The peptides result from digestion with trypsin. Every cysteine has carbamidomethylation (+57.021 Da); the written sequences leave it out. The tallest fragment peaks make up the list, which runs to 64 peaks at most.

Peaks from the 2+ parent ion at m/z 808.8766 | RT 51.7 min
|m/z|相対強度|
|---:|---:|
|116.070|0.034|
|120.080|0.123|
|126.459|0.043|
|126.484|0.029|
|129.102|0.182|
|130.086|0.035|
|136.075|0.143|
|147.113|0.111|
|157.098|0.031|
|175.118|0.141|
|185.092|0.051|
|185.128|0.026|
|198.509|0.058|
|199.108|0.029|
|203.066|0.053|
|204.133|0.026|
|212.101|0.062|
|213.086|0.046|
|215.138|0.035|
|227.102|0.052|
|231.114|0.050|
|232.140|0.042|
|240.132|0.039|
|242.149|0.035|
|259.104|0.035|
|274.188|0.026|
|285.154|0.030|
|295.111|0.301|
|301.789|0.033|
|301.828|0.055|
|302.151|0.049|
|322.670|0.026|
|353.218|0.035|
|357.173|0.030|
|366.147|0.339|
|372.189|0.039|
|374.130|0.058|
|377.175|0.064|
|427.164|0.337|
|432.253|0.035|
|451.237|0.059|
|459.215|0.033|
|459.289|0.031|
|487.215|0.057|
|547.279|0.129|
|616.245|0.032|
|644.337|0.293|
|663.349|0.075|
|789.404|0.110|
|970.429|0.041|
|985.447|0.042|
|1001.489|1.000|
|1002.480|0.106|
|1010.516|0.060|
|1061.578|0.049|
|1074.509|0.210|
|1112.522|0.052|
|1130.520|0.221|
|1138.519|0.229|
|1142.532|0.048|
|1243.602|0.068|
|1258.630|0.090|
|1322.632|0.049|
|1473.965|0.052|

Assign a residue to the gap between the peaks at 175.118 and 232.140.
Delta = 57.022; match: glycine (G) (residue mass 57.021).

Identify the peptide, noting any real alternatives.
DSGNLEPDEIDSIGR
P(correct): 99%

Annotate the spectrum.
175.118  y1
232.140  y2
432.253  y4
547.279  y5
789.404  y7
1001.489  y9
1130.520  y10
1243.602  y11
203.066  b2
374.130  b4
487.215  b5
616.245  b6
1112.522  y10-H2O
459.215  a5
259.104  internal-SGN
285.154  internal-GNL
357.173  internal-NLE

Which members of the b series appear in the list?
b2, b4, b5 and b6.

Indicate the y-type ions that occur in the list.
y1, y2, y4, y5, y7, y9, y10 and y11.

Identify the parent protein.
SCD domain-containing protein (SMACR_03947, A0A8S8ZYE5), residues 485 to 499.

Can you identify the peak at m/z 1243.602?
At m/z 1243.602 the ion is y11, which denotes the last 11 residues (LEPDEIDSIGR), charge 1+.